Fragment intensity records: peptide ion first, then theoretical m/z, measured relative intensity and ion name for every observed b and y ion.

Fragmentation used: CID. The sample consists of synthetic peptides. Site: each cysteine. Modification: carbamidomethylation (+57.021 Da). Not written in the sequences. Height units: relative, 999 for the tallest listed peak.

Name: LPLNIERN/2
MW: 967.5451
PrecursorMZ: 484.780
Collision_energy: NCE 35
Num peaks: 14
211.144 80 b2
289.162 40 y2
324.228 30 b3
379.711 30 y6++
418.204 170 y3
428.238 999 y7++
438.271 50 b4
531.289 90 y4
551.355 30 b5
645.331 190 y5
680.398 20 b6
758.416 170 y6
836.499 10 b7
855.468 50 y7

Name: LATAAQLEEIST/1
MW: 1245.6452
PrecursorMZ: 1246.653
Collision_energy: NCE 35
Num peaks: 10
556.309 30 b6
669.393 80 b7
691.351 10 y6
798.436 70 b8
819.409 20 y7
890.447 10 y8
927.478 400 b9
1040.562 999 b10
1062.531 20 y10
1127.594 370 b11

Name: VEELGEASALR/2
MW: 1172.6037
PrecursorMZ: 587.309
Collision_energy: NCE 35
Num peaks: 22
175.119 40 y1
229.118 280 b2
259.158 10 y5++
288.203 90 y2
358.161 280 b3
359.240 220 y3
446.272 320 y4
471.245 370 b4
473.254 90 y9++
517.309 410 y5
528.266 110 b5
537.775 60 y10++
646.352 240 y6
657.309 190 b6
703.373 999 y7
728.346 200 b7
815.378 120 b8
816.457 390 y8
886.415 60 b9
945.500 649 y9
999.499 100 b10
1074.543 20 y10

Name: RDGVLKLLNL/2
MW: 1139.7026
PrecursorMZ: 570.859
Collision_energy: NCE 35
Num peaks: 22
246.145 270 y2
272.135 130 b2
329.157 30 b3
335.206 10 b6++
357.250 20 y6++
359.229 120 y3
391.748 470 b7++
428.225 290 b4
435.295 50 y8++
448.290 999 b8++
472.313 90 y4
492.808 40 y9++
505.311 250 b9++
541.309 989 b5
600.408 150 y5
669.404 919 b6
713.492 90 y6
782.488 799 b7
812.560 10 y7
869.582 110 y8
895.572 929 b8
984.609 40 y9

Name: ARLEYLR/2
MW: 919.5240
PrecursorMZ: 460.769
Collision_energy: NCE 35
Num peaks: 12
175.119 260 y1
228.146 110 b2
288.203 50 y2
341.230 40 b3
347.200 10 y5++
425.251 60 y6++
451.266 999 y3
470.272 320 b4
580.309 200 y4
633.336 340 b5
693.393 689 y5
746.420 669 b6

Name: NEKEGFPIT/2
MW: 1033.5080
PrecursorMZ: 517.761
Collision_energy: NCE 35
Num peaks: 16
233.150 20 y2
244.093 110 b2
330.202 579 y3
372.188 20 b3
401.690 799 b7++
458.232 999 b8++
460.740 20 y8++
477.271 60 y4
501.230 50 b4
534.292 20 y5
558.252 50 b5
663.335 50 y6
705.320 689 b6
791.430 270 y7
802.373 30 b7
915.457 190 b8

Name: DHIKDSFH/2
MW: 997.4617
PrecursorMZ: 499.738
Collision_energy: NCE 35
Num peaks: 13
156.077 191 y1
253.093 404 b2
348.669 64 b6++
366.177 276 b3
373.695 42 y6++
390.177 170 y3
422.203 106 b7++
442.225 999 y7++
505.204 42 y4
609.299 85 b5
633.299 340 y5
746.383 319 y6
843.400 191 b7

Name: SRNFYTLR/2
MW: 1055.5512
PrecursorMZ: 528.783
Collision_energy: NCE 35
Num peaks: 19
175.119 470 y1
244.140 190 b2
253.130 50 b4++
276.661 200 y4++
288.203 110 y2
334.661 10 b5++
358.183 110 b3
385.185 30 b6++
389.251 340 y3
407.216 10 y6++
441.727 80 b7++
485.267 170 y7++
505.252 200 b4
552.314 500 y4
668.315 370 b5
699.382 470 y5
769.363 430 b6
813.425 999 y6
882.447 709 b7

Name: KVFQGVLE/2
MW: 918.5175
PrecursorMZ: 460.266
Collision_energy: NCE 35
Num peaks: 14
148.060 310 y1
228.171 40 b2
261.145 799 y2
330.197 20 b6++
360.213 180 y3
375.239 120 b3
386.739 120 b7++
417.234 210 y4
503.298 210 b4
545.293 130 y5
560.319 20 b5
659.388 999 b6
692.361 100 y6
772.472 939 b7

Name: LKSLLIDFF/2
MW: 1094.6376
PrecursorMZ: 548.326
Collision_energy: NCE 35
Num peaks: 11
329.218 10 b3
428.182 190 y3
442.302 90 b4
465.787 20 b8++
555.386 230 b5
654.350 100 y5
668.471 999 b6
783.497 210 b7
854.466 70 y7
930.566 290 b8
982.561 20 y8

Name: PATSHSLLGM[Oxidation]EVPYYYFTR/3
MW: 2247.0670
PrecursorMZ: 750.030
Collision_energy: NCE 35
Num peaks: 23
423.235 20 y3
505.243 330 y7++
506.250 60 b10++
554.777 50 y8++
570.771 260 b11++
586.298 40 y4
620.306 999 b12++
668.832 20 b13++
692.816 10 y10++
694.352 40 b7
807.436 70 b8
831.895 30 b15++
864.457 20 b9
877.927 10 y14++
912.425 30 y6
913.427 30 b16++
989.972 10 y16++
1009.478 919 y7
1011.493 190 b10
1108.546 20 y8
1140.535 20 b11
1237.589 10 y9
1239.604 140 b12

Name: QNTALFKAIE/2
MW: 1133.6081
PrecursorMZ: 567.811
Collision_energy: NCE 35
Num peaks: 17
243.109 150 b2
261.145 200 y2
344.156 100 b3
415.194 100 b4
437.743 150 b8++
460.277 799 y4
494.285 699 b9++
503.782 100 y9++
528.278 150 b5
607.345 999 y5
675.346 200 b6
720.429 500 y6
791.466 300 y7
803.441 50 b7
874.478 300 b8
892.514 300 y8
987.562 400 b9